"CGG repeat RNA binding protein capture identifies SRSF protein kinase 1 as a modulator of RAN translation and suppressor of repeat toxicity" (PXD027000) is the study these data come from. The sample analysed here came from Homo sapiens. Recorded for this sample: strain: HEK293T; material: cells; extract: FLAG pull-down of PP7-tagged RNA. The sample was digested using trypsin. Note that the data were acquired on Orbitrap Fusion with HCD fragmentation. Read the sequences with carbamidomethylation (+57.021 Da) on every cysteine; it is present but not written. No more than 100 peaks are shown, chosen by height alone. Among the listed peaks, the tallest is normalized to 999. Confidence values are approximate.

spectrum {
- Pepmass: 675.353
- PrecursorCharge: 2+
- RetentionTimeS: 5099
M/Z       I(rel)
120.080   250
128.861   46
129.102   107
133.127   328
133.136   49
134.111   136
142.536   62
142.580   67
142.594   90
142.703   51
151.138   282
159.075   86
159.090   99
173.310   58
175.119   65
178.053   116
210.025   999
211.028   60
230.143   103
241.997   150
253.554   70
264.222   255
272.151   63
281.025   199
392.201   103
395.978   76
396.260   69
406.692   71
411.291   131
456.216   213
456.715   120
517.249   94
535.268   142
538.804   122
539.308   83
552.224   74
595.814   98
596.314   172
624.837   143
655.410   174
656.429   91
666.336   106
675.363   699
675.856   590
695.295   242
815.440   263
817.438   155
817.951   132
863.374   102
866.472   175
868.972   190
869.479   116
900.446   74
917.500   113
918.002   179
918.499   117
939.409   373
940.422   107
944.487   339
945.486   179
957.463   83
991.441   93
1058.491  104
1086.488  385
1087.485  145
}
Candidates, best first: {"TGDK[Label:2H(4)]ECPFFIK[Label:2H(4)]": "high"}
Molecular formula: C61H84[2H]8N14O18S | Calculated mass: 1348.6937 Da | Intensity explained: 43% | Protein match: Retinitis pigmentosa 9 protein (RP9, Q8TA86) | Residues: 115-125 | Observed mass: 1348.691 Da | Residues the ladder does not order: P7-F8
Marked peaks:
151.138  y1
264.222  y2
411.291  y3
655.410  y5
815.440  y6
944.487  y7
538.804  y8^2
596.314  y9^2
624.837  y10^2
159.075  b2
535.268  b5
695.295  b6
939.409  b8
1086.488  b9
133.127  y1-18
134.111  y1-17
517.249  b5-18
1058.491  a9
666.336  precursor-18^2
552.224  internal-CPFF
120.080  immonium F
539.308  y8^2+i
945.486  y7+i
1087.485  b9+i